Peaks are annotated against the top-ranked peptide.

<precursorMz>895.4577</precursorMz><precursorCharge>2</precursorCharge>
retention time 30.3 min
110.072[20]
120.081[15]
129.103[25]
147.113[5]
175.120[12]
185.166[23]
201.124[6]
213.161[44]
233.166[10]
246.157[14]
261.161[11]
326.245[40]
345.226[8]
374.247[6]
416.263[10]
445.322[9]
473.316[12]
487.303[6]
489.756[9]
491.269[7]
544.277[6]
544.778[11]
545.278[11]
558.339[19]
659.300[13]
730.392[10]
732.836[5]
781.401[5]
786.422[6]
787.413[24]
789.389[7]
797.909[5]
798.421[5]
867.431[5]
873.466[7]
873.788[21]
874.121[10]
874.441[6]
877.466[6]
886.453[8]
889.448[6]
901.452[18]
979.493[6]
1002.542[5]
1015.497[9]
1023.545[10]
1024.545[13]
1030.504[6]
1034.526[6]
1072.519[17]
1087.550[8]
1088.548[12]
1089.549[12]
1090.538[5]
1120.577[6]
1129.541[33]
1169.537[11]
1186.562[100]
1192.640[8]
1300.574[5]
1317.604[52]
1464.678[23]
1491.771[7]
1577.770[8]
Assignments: 175.12 [y1]; 246.16 [y2]; 345.23 [y3]; 416.26 [y4]; 487.30 [y5]; 558.34 [y6]; 730.39 [y8]; 787.41 [y9]; 901.45 [y10]; 1015.50 [y11]; 1072.52 [y12]; 1129.54 [y13]; 1186.56 [y14]; 1317.60 [y15]; 659.30 [y15²⁺]; 1464.68 [y16]; 732.84 [y16²⁺]; 1577.77 [y17]; 789.39 [y17²⁺]; 213.16 [b2]; 326.25 [b3]; 473.32 [b4]; 1169.54 [y14-NH3]; 1300.57 [y15-NH3]; 185.17 [a2]; 445.32 [a4]; 886.45 [p-H2O²⁺]; 233.17 [internal LF-CO]; 261.16 [internal LF]; 374.25 [internal ILF]; 120.08 [imm. F]
Shortlist: {"VILFMGGGNNGGDAAAVAR": "99%"}
Modified residues: none | Monoisotopic mass: 1788.8941 Da | Cleavages seen: 16 of 18 | Observed mass: 1788.901 Da | Residues the ladder does not order: V1-I2, G12-D13

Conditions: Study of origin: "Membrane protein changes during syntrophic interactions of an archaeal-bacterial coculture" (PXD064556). The study covers Nitratidesulfovibrio vulgaris str. Hildenborough and Methanococcus maripaludis S2. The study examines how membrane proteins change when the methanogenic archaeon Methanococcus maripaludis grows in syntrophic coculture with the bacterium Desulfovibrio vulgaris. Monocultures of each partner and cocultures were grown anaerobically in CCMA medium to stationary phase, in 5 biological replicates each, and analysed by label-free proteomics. Stationary-phase cells pelleted, washed, sonicated in Tris; 100 µg protein reduced, alkylated and trypsin-digested by protein aggregation capture; peptides analysed by EASY nanoLC1000 with Orbitrap Exploris 480 MS/MS, label-free. Digestion enzyme: trypsin. The instrument in this experiment was Orbitrap Exploris 480; ions were fragmented by HCD.